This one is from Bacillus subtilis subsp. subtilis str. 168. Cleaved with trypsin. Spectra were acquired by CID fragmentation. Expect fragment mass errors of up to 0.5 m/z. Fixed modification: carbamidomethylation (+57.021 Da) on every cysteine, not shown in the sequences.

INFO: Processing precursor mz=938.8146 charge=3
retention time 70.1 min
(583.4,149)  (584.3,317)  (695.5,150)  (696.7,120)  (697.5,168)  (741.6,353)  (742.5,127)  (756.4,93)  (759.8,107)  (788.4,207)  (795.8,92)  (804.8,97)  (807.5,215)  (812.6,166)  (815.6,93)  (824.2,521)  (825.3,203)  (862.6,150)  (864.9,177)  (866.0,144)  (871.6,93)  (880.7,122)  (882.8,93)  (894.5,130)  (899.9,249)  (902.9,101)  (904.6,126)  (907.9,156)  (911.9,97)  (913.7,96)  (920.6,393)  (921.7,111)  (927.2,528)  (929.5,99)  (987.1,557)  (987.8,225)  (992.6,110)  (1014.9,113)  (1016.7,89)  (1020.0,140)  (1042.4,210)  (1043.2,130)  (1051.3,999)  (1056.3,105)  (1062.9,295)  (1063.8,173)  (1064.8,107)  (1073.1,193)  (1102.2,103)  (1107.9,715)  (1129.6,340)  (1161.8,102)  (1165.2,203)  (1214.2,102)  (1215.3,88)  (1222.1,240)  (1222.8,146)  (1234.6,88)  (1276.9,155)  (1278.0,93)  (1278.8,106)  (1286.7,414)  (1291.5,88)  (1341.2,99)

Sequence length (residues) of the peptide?
It contains 25 residues.

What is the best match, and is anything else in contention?
QNENDIQVNIAGEIDVYSAPVLREK
ID confidence: almost certain, 99%

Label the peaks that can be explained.
- 583.4: b5-H2O
- 584.3: b5-NH3
- 695.5: y12(2+) or y19-H2O(3+)
- 697.5: b6-NH3
- 741.6: y6
- 742.5: y6 M+1
- 812.6: y7
- 824.2: y15(2+)
- 880.7: y16(2+)
- 899.9: y8
- 987.1: y18(2+)
- 1051.3: y19(2+)
- 1062.9: y9
- 1063.8: y9 M+1
- 1107.9: y20(2+)
- 1161.8: y10
- 1276.9: y11
- 1278.0: y11 M+1
- 1286.7: y23(2+)

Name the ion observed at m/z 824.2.
m/z 824.2 is assigned as y15(2+), that is, the last 15 residues (AGEIDVYSAPVLREK), charge 2+.

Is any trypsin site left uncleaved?
1, C-terminal to R23.